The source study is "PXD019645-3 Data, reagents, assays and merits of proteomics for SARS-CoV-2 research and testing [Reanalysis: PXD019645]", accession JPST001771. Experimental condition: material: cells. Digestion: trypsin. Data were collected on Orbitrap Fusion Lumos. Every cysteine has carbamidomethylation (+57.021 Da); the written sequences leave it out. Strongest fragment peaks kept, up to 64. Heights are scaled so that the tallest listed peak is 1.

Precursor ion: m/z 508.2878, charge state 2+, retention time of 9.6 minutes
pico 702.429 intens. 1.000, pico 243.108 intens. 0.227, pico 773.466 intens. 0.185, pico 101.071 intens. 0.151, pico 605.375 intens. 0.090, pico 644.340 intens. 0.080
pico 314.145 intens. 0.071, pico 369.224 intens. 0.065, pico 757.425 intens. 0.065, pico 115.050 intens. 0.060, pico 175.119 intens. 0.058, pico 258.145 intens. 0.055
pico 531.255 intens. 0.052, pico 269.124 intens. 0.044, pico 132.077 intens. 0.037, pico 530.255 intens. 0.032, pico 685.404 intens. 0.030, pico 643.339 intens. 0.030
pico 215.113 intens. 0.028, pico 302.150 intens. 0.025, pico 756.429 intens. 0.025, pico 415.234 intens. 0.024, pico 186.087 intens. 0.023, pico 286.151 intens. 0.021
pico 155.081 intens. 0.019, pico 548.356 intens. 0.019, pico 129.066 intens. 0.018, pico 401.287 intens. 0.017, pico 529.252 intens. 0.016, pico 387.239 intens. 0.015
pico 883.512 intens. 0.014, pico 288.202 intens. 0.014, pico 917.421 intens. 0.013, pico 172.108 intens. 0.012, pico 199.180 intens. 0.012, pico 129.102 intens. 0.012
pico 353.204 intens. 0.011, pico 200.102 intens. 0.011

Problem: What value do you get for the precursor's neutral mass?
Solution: It comes to 1014.561 Da, via (m/z − 1.00728) × 2.

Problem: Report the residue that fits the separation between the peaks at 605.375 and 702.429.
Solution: Observed 97.054, residue mass 97.053, matched to proline (P).

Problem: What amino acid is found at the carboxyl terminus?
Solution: That is arginine (R).

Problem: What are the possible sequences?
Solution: GGQAPGFLLR, very strong, 99%

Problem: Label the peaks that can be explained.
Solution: [(175.119, "y1"), (288.202, "y2"), (401.287, "y3"), (548.356, "y4"), (605.375, "y5"), (702.429, "y6"), (773.466, "y7"), (387.239, "y7++"), (115.050, "b2"), (243.108, "b3"), (314.145, "b4"), (685.404, "y6-NH3"), (215.113, "a3"), (286.151, "a4"), (155.081, "PG internal"), (172.108, "QA-CO internal"), (186.087, "GQ internal"), (200.102, "QA internal"), (302.150, "PGF internal"), (415.234, "PGFL internal"), (101.071, "Imm-Q")]

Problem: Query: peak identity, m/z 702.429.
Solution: The m/z 702.429 peak is y6, meaning the last 6 residues (PGFLLR), charge 1+.

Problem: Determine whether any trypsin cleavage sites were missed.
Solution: Zero missed sites.

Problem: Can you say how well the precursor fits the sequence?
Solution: The calculated m/z comes out at 508.2878, for an error of 0.0 ppm.